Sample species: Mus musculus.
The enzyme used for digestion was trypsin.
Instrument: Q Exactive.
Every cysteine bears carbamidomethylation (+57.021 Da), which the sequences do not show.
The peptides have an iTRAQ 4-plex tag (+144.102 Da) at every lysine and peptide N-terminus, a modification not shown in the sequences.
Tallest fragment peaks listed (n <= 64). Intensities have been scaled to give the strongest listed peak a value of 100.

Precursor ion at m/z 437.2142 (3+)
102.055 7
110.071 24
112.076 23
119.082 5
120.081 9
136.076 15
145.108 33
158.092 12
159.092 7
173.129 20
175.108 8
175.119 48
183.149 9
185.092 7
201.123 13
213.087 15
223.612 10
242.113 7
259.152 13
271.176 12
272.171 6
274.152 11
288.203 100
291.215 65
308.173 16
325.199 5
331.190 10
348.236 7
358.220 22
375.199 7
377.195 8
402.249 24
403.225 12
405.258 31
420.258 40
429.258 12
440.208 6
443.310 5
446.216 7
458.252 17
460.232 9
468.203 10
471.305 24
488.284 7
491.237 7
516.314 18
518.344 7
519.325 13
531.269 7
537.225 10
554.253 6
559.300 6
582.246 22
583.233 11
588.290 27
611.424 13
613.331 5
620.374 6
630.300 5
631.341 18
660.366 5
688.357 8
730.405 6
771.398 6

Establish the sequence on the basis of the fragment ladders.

A precursor at m/z 437.2142 with charge 3+ means a neutral mass of 1308.621 Da.

Starting from water plus a proton (19.018), the y series reads from the C-terminus:
y1 175.119: +156.101 = R
y2 288.203: +113.084 = L/I
y4 516.314: +228.111 = tentatively D + L/I, or E + V, or M + P, order unknown
y5 631.341: +115.027 = D
The whole peptide (MH+) lies 678.29 above the last y ion, matching a stretch that the mass alone does not identify

The b ions, taken from the N-terminus, build up from a proton (1.007):
b1 308.173: +307.166 = Y with the terminal +144.10
b2 468.203: +160.030 = C(+57.02)
b3 582.246: +114.043 = N

Given the precursor mass, the b ion at 582.246 and the y ion at 631.341 break bonds that are 97.05 apart: P

From these steps alone: YCNPD<gap 228.111>LR. Each L may be isoleucine.

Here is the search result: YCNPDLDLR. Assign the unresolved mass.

228.111: LD, 228.111 by calculation
The peptide's calculated mass is 1308.625 Da.

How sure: firm
Ion assignments: {"175.119": "y1+ +R", "288.203": "y2+ +L", "516.314": "y4+ +LD", "631.341": "y5+ +D", "308.173": "b1+ +Y", "468.203": "b2+ +C", "582.246": "b3+ +N", "158.092": "y1-NH3+", "271.176": "y2-NH3+", "613.331": "y5-H2O+", "440.208": "a2+", "554.253": "a3+", "136.076": "immonium Y", "145.108": "tag ion"}